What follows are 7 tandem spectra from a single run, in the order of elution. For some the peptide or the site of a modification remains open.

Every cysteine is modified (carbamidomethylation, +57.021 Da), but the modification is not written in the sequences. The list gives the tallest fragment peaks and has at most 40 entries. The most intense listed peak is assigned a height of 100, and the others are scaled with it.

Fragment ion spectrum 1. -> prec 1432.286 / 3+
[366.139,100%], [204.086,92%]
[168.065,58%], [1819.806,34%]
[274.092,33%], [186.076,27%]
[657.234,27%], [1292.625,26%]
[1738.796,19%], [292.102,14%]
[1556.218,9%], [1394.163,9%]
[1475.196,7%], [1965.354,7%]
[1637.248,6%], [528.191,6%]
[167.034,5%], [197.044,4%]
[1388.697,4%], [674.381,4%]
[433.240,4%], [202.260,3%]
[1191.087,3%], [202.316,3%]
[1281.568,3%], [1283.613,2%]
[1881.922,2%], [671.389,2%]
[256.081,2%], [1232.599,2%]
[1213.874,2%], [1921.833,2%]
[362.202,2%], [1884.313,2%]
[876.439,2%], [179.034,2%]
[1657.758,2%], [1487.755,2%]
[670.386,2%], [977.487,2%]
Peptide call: NN[Glycan:HexNAc4Hex5NeuAc1]ATVHEQVGGPSLTSDLQAQSK (0.90)
Ion assignments:
mz,ion
168.065,oxonium HexNAc-2H2O
186.076,oxonium HexNAc-H2O
204.086,oxonium HexNAc
274.092,oxonium NeuAc-H2O
292.102,oxonium NeuAc
362.202,y3+
366.139,oxonium HexHexNAc
433.240,y4+
528.191,oxonium Hex2HexNAc
657.234,oxonium HexHexNAcNeuAc
674.381,y6+
876.439,y8+
977.487,y9+
1191.087,Y0++
1292.625,Y1++
1388.697,y14+
1394.163,Y2++
1475.196,Y3++
1487.755,y15+
1556.218,Y4++
1637.248,Y5++
1881.922,y18+

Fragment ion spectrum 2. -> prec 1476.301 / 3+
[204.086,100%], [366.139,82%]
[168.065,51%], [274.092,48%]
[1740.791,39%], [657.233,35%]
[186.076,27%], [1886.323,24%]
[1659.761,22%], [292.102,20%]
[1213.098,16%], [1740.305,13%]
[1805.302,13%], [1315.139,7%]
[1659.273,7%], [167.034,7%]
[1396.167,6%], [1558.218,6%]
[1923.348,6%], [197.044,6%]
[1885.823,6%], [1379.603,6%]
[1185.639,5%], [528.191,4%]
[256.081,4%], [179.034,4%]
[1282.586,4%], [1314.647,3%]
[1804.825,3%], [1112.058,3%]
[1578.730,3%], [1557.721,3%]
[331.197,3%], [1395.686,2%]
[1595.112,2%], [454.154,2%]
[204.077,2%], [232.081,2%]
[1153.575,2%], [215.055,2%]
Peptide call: unidentified

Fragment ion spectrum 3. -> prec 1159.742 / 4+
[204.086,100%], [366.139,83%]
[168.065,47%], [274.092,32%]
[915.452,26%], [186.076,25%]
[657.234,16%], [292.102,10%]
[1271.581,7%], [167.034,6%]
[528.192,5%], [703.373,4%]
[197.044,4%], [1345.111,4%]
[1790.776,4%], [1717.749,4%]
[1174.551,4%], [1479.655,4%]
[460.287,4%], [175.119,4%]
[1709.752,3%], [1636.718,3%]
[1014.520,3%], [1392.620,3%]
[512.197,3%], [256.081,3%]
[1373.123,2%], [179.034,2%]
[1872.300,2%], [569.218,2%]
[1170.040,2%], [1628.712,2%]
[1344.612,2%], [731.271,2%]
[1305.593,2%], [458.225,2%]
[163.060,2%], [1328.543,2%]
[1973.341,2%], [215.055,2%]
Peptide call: GLTFQQNASSMCVPDQDTAIR, glycosylated (about 2296 Da of glycan, composition uncertain), taking the precursor as the M+1 isotope peak (0.90)
Ion assignments:
mz,ion
168.065,oxonium HexNAc-2H2O
175.119,y1+
186.076,oxonium HexNAc-H2O
204.086,oxonium HexNAc
366.139,oxonium HexHexNAc
458.225,y8++
460.287,y4+
512.197,oxonium HexHexNAcFuc
528.192,oxonium Hex2HexNAc
703.373,y6+
915.452,y8+
1014.520,y9+
1170.040,Y0++
1174.551,y10+
1271.581,Y1++
1305.593,y11+
1344.612,Y1+Fuc++
1345.111,Y1+Fuc++ 13C
1373.123,Y2++
1392.620,y12+
1479.655,y13+
1636.718,b15+

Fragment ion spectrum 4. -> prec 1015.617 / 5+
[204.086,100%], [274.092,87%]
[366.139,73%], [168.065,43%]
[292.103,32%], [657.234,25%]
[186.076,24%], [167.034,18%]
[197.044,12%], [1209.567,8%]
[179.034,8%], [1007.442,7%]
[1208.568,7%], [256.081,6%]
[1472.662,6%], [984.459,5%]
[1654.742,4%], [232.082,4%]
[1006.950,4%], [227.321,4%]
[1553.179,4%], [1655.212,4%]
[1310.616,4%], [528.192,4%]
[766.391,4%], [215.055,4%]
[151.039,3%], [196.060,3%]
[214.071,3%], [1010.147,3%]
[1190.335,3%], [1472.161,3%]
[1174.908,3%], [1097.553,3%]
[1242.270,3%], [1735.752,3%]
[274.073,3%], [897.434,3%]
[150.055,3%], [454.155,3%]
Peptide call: TLN[Glycan:HexNAc5Hex6NeuAc3]QSSDELQLSMGNAMFVK (0.90)
Ion assignments:
mz,ion
168.065,oxonium HexNAc-2H2O
186.076,oxonium HexNAc-H2O
204.086,oxonium HexNAc
274.092,oxonium NeuAc-H2O
292.103,oxonium NeuAc
366.139,oxonium HexHexNAc
528.192,oxonium Hex2HexNAc
657.234,oxonium HexHexNAcNeuAc
766.391,y7+
897.434,y8+
984.459,y9+
1097.553,y10+
1208.568,y11-NH3+
1209.567,y11-NH3+ 13C
1472.161,Y4++
1472.662,Y4++ 13C
1553.179,Y5++

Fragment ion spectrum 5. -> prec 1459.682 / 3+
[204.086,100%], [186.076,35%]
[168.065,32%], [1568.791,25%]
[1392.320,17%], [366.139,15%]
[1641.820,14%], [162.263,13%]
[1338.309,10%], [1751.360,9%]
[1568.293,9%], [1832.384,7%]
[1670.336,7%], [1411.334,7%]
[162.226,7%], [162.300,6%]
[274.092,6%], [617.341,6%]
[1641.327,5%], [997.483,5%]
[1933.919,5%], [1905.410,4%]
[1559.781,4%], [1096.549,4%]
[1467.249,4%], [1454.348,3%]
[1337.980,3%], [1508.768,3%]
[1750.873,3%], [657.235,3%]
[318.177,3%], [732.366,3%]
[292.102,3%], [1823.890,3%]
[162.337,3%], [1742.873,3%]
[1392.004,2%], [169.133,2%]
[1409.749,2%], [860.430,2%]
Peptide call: EEQFNSTFRVVSVLTVVHQDWLNGK with an N-glycan of about 1445 Da, composition not settled (0.90)
Ion assignments:
mz,ion
168.065,oxonium HexNAc-2H2O
186.076,oxonium HexNAc-H2O
204.086,oxonium HexNAc
318.177,y3+
366.139,oxonium HexHexNAc
617.341,y5+
732.366,y6+
860.430,y7+
997.483,y8+
1096.549,y9+
1409.749,y12+
1568.293,Y1++
1568.791,Y1++ 13C
1641.327,Y1+Fuc++
1641.820,Y1+Fuc++ 13C
1742.873,Y2+Fuc++
1750.873,Y3++
1751.360,Y3++ 13C

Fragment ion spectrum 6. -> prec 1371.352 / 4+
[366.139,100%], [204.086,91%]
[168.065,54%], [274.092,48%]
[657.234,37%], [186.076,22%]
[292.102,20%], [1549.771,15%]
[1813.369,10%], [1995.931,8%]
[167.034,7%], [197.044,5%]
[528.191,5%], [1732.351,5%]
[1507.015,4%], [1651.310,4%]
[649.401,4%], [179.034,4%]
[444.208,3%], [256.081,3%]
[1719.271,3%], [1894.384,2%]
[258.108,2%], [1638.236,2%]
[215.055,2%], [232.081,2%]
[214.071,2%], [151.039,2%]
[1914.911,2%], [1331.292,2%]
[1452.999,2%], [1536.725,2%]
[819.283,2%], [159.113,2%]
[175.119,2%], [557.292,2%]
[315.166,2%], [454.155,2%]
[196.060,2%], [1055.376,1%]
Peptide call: SVQEIQATFFYFTPNKTEDTIFLR, glycosylated (about 2587 Da of glycan, composition uncertain) (0.90)
Ion assignments:
mz,ion
159.113,a2+
168.065,oxonium HexNAc-2H2O
175.119,y1+
186.076,oxonium HexNAc-H2O
204.086,oxonium HexNAc
258.108,internal-QE
274.092,oxonium NeuAc-H2O
292.102,oxonium NeuAc
315.166,b3+
366.139,oxonium HexHexNAc
444.208,b4+
528.191,oxonium Hex2HexNAc
557.292,b5+
649.401,y5+
657.234,oxonium HexHexNAcNeuAc
1549.771,Y1++
1651.310,Y2++
1813.369,Y4++
1894.384,Y5++

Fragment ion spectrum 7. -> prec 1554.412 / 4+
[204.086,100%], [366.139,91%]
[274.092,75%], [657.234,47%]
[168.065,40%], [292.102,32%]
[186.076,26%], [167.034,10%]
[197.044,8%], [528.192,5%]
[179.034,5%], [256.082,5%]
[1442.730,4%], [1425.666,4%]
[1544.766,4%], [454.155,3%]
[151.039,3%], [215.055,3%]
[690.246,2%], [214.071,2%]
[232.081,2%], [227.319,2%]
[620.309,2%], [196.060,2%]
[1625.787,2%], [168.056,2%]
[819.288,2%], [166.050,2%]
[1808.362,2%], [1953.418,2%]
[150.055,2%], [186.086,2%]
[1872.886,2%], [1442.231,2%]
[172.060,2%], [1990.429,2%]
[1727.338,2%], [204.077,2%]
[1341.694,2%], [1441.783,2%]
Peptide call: no confident match

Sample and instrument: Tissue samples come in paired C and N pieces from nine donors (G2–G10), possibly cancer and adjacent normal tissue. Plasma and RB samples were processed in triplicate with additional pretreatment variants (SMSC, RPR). Proteins were cut into peptides with trypsin. The spectra were recorded with HCD fragmentation.